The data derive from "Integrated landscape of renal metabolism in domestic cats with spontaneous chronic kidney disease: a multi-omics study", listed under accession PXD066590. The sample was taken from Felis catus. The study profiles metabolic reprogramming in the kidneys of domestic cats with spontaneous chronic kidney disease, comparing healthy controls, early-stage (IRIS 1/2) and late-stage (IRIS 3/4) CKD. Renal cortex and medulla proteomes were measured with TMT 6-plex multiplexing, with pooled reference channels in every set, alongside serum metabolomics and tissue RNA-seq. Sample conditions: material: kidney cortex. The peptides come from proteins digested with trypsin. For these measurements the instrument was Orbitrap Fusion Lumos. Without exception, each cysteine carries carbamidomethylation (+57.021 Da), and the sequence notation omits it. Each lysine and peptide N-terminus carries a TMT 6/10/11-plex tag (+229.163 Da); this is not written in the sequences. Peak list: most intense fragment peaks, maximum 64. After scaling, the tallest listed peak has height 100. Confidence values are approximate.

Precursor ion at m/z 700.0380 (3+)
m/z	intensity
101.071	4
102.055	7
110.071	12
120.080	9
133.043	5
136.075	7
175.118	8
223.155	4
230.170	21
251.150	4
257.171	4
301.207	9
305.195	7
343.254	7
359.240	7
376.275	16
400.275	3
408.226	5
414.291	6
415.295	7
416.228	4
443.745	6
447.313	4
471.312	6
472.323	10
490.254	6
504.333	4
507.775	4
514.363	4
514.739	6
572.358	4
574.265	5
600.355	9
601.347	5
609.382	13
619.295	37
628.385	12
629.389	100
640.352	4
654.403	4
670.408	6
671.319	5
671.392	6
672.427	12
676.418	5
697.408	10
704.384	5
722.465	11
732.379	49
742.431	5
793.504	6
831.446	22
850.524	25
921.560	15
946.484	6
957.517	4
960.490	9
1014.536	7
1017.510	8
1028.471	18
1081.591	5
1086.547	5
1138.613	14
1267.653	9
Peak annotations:
m/z 175.118: y1
m/z 359.240: y3
m/z 472.323: y4
m/z 609.382: y5
m/z 305.195: y5(2+)
m/z 722.465: y6
m/z 793.504: y7
m/z 850.524: y8
m/z 921.560: y9
m/z 1081.591: y10
m/z 1138.613: y11
m/z 1267.653: y12
m/z 490.254: b2
m/z 619.295: b3
m/z 732.379: b4
m/z 831.446: b5
m/z 960.490: b6
m/z 1017.510: b7
m/z 704.384: a4
m/z 223.155: internal-LH-28
m/z 251.150: internal-LH
m/z 102.055: imm(E)
m/z 110.071: imm(H)
m/z 133.043: imm(C(cam))
m/z 230.170: whole tag
Interpretation: MEEIVEGCAGALHILAR
Chance of being right: 0.99
Other possibilities: n/a
Modifications: only the fixed ones; Chemical formula: C87[13C]4H153N24[15N]O27S2; Calculated monoisotopic mass: 2097.0914 Da; Mass error: +0.4 ppm; Bonds covered: 14 of 16; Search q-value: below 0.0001; Source protein: Junction plakoglobin (JUP, A0ABI8A071); Residues: 603-619; Neutral mass: 2097.092 Da; Residues the ladder does not order: M1-E2, L15-A16
Likely also present: IQEAASQGLQFVGVIPQYHCPAR [z=4] - b2 471.312, b3 600.355, b4 671.392, b5 742.431, b7 957.517, b8 1014.536, y8 1028.471